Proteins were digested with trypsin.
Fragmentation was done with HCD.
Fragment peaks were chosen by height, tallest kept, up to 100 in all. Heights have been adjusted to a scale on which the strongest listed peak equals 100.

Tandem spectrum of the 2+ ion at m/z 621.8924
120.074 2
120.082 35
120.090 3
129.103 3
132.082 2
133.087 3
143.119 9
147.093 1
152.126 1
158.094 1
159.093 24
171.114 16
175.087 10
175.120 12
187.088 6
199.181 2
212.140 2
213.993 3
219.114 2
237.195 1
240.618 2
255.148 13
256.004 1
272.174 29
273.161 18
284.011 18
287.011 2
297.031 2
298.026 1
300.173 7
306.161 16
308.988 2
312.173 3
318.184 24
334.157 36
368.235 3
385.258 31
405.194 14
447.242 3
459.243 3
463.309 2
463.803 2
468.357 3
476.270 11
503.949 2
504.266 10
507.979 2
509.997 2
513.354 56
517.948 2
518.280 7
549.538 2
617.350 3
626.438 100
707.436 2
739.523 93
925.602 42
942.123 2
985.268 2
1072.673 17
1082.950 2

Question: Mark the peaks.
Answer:
y1 175.120
y2 272.174
y3 385.258
y4 513.354
y5 626.438
y6 739.523
y7 925.602
y7++ 463.309
y8 1072.673
b2 171.114
b3 318.184
b4 504.266
b5 617.350
y1-NH3 158.094
y2-NH3 255.148
y3-NH3 368.235
b3-H2O 300.173
a2 143.119
a4 476.270
int AF 219.114
int FW-CO 306.161
int FW 334.157
int AFW 405.194
int FWI 447.242
int IIKL 468.357
int AFWI 518.280
imm. F 120.082
imm. W 159.093

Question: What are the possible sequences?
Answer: VAFWIIKLPR
Certainty: 0.99

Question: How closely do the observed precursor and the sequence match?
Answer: Compared with the calculated m/z (621.8897), the error amounts to +4.3 ppm.